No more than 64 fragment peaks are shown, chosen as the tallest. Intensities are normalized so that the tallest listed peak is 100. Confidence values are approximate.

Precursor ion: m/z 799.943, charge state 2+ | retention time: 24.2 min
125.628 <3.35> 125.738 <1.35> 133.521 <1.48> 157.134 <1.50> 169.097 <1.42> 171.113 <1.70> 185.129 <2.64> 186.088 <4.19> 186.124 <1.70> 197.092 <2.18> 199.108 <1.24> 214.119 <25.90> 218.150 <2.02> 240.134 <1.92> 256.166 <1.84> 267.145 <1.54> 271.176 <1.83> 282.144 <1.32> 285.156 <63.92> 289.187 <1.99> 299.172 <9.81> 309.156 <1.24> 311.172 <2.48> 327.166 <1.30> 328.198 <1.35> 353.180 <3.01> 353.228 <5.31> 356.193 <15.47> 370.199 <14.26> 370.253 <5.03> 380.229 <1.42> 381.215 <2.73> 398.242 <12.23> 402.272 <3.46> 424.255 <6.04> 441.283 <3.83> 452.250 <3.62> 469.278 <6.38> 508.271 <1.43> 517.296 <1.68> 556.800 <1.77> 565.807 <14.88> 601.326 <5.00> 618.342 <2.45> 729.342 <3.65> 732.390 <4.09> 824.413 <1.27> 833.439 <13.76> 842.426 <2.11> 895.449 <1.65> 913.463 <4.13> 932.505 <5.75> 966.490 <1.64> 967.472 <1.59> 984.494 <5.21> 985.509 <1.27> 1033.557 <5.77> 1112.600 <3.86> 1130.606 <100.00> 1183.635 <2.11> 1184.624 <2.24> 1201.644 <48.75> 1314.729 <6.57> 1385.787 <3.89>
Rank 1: VNAIAPTVTNTDLAAK (99%)
Formula: C69H119N19O24 | Monoisotopic mass: 1597.8675 Da | Intensity explained: 81% | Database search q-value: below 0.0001 | Residues the ladder does not order: V1-N2, A15-K16
Interpreted peaks: 157.134 internal AI-CO | 169.097 internal AP | 171.113 internal PT-CO | 185.129 internal AI | 186.088 internal NA | 186.124 a2 | 197.092 b2-NH3 | 199.108 internal PT | 214.119 b2 | 218.150 y2 | 256.166 internal AIA | 267.145 b3-H2O | 271.176 y3-H2O | 285.156 b3 | 289.187 y3 | 299.172 internal NAI | 380.229 b4-H2O | 381.215 b4-NH3 | 398.242 b4 | 402.272 y4 | 441.283 a5 | 452.250 b5-NH3 | 469.278 b5 | 508.271 y10-H2O²⁺ | 517.296 y5 | 556.800 y11-H2O²⁺ | 565.807 y11²⁺ | 601.326 y12²⁺ | 618.342 y6 | 732.390 y7 | 833.439 y8 | 932.505 y9 | 1033.557 y10 | 1112.600 y11-H2O | 1130.606 y11 | 1183.635 y12-H2O | 1184.624 y12-NH3 | 1201.644 y12 | 1314.729 y13

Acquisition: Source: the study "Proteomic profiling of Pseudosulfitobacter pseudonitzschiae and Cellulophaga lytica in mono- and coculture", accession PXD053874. Species in the dataset: Cellulophaga lytica and Pseudosulfitobacter pseudonitzschiae. Recorded for this sample: material: cells from agar colonies; medium: RMAR agar (1.2% agar). Digestion of the proteins employed trypsin. Note that the data were acquired on Orbitrap Exploris 480 with HCD fragmentation.